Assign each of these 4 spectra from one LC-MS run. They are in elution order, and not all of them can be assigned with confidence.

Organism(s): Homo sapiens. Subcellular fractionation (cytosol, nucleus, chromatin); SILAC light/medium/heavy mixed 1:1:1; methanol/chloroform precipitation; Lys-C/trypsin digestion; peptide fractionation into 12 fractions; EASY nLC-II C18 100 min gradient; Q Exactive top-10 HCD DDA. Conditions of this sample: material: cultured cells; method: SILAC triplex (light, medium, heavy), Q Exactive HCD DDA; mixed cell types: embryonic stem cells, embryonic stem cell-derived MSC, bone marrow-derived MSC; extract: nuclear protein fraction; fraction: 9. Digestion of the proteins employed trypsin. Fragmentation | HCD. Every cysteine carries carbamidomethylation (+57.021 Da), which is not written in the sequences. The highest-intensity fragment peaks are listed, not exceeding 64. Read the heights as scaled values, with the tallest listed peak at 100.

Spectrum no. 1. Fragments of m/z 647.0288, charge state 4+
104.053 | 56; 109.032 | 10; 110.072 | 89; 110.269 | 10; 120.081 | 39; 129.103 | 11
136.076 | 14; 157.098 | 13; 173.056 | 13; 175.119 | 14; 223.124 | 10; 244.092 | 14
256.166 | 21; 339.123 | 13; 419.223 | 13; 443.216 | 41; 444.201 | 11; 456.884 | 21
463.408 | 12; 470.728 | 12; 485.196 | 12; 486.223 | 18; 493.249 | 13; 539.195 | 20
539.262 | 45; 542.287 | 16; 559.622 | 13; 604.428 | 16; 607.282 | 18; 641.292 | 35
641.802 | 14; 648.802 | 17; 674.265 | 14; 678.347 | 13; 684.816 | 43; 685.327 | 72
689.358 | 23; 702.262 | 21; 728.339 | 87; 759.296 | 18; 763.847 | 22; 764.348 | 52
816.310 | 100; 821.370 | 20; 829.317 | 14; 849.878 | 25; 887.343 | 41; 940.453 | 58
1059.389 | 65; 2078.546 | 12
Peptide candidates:
#1 (ac)-GMGGHGYGGAGDASSGFHGGHFVHMR (near certain, 99%)
Mods: acetylation on the N-terminus
Formula: C110H153N37O33S2
Precursor mass error: -0.5 ppm
Bond coverage: 15 of 25
Protein's organism: Homo sapiens
Order taken from the database: G1-G6, S15-F17, G19-H21, H24-M25
Assignments:
175.119 → y1
443.216 → y3
542.287 → y4
689.358 → y5
940.453 → y8
470.728 → y8²⁺
539.262 → y9²⁺
684.816 → y12²⁺
456.884 → y12³⁺
728.339 → y13²⁺
763.847 → y14²⁺
821.370 → y15²⁺
849.878 → y16²⁺
539.195 → b6
702.262 → b7
759.296 → b8
816.310 → b9
887.343 → b10
1059.389 → b12
674.265 → a7
173.056 → internal GD
244.092 → internal AGD
104.053 → imm. M
110.072 → imm. H
120.081 → imm. F
136.076 → imm. Y

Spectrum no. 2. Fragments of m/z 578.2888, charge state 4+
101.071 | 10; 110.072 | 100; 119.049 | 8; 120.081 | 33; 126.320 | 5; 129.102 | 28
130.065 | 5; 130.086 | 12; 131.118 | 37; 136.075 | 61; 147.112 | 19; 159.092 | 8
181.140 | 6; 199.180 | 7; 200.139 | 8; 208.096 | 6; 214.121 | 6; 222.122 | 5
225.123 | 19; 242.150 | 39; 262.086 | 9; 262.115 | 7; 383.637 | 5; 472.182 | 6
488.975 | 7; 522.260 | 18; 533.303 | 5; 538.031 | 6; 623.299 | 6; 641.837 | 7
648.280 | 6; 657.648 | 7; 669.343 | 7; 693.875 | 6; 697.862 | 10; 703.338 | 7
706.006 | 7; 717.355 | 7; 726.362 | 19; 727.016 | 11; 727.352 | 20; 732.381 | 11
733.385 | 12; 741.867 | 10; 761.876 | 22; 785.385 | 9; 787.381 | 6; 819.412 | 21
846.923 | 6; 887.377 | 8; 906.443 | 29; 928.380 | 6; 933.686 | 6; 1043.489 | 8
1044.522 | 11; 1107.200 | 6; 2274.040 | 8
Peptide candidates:
#1 IQVNM(ox)WASHALHSSGAGADTLK (very likely, 90%)
Mods: oxidation on M5
Formula: C99H156N30O32S
Precursor mass error: +1.7 ppm
Bond coverage: 8 of 21
Protein's organism: Homo sapiens
Order taken from the database: I1-Q2, V3-W6, S8-L11, G15-L21
Assignments:
147.112 → y1
732.381 → y8
819.412 → y9
906.443 → y10
1043.489 → y11
522.260 → y11²⁺
726.362 → y15²⁺
761.876 → y16²⁺
242.150 → b2
129.102 → y1-H2O
130.086 → y1-NH3
717.355 → y15-H2O²⁺
225.123 → b2-NH3
101.071 → imm. Q
110.072 → imm. H
159.092 → imm. W

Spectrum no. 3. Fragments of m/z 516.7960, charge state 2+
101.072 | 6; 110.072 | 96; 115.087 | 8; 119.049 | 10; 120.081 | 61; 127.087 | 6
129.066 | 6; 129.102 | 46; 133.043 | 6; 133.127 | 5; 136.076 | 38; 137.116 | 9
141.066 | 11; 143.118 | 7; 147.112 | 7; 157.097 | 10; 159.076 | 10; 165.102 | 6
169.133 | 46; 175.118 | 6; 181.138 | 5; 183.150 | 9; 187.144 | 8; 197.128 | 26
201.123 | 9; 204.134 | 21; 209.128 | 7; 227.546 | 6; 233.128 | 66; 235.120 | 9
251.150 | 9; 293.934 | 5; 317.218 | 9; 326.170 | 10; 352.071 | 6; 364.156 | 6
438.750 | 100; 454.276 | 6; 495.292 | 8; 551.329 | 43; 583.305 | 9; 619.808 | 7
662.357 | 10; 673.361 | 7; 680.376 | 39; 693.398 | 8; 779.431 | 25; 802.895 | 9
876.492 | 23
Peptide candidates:
#1 (carb)-LPVEPHIGK (likely, 65%)
#2 (carb)-LPVEPHLGK (long shot, 35%)
Assignments for the leading candidate:
147.112 → y1
204.134 → y2
317.218 → y3
454.276 → y4
551.329 → y5
680.376 → y6
876.492 → y8
438.750 → y8²⁺
157.097 → b1
662.357 → y6-H2O
129.102 → a1
169.133 → internal PV-CO
197.128 → internal PV
235.120 → internal PH
251.150 → internal HI
326.170 → internal PVE
110.072 → imm. H

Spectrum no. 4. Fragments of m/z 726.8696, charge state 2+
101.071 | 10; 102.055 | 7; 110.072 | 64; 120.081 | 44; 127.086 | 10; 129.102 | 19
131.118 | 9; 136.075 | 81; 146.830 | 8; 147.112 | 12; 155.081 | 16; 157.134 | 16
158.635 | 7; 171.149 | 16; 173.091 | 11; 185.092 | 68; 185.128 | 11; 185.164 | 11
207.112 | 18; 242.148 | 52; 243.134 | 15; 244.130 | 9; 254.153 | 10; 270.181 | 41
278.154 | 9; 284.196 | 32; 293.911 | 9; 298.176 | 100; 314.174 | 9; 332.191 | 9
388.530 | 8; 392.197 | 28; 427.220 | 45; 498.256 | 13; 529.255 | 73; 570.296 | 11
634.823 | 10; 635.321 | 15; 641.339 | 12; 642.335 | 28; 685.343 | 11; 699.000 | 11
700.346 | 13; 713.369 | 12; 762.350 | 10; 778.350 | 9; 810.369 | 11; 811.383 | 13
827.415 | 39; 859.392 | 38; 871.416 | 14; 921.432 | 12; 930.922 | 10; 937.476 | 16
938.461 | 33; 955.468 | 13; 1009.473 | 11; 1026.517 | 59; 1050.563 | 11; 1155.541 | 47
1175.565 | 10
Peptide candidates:
#1 (ac)-AALEAQNALHNMK (near certain, 99%)
Mods: acetylation on the N-terminus
Formula: C61H101N19O20S
Precursor mass error: +3.8 ppm
Bond coverage: 11 of 12
Protein's organism: Homo sapiens
Order taken from the database: A1-A2
Assignments:
147.112 → y1
278.154 → y2
392.197 → y3
529.255 → y4
642.335 → y5
713.369 → y6
827.415 → y7
955.468 → y8
1026.517 → y9
1155.541 → y10
634.823 → y11²⁺
185.092 → b2
298.176 → b3
427.220 → b4
498.256 → b5
811.383 → b8
1175.565 → b11
129.102 → y1-H2O
938.461 → y8-NH3
1009.473 → y9-NH3
270.181 → a3
157.134 → internal AL-CO
185.128 → internal AL
243.134 → internal LE
101.071 → imm. Q
102.055 → imm. E
110.072 → imm. H
635.321 → y11²⁺+i